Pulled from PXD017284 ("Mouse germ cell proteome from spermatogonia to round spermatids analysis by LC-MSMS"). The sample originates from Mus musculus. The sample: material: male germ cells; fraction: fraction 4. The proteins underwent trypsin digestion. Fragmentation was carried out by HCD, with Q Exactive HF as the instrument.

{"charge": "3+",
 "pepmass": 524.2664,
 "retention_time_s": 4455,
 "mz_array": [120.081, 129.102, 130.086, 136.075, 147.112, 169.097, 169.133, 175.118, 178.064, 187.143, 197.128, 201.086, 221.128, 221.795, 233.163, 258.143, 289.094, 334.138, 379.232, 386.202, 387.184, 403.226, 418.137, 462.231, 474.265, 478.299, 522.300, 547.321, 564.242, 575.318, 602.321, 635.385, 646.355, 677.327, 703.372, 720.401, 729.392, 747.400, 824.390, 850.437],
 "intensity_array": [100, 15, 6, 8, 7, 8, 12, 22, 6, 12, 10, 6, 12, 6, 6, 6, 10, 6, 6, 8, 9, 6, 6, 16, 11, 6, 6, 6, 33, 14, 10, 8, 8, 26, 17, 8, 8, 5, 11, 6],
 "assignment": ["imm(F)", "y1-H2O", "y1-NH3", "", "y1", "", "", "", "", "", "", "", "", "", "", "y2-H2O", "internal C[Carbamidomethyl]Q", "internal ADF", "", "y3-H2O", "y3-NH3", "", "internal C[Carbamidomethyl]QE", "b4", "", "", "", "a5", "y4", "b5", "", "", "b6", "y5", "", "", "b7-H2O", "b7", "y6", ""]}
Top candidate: KADFIATFLC[Carbamidomethyl]QEK (confidence 99%)
Molecular formula: C71H111N17O21S
Precursor mass error: -5.6 ppm
Backbone bonds with an ion: 7 of 12
Order taken from the database: K1-F4, C10-E12
Likely interfering peptide: VPPAINQFTQALDR/3 at m/z 523.95, with 175.118 (y1) | 197.128 (b2) | 403.226 (y3) | 474.265 (y4) | 478.299 (b5) | 602.321 (y5) | 703.372 (y6) | 720.401 (b7) | 850.437 (y7)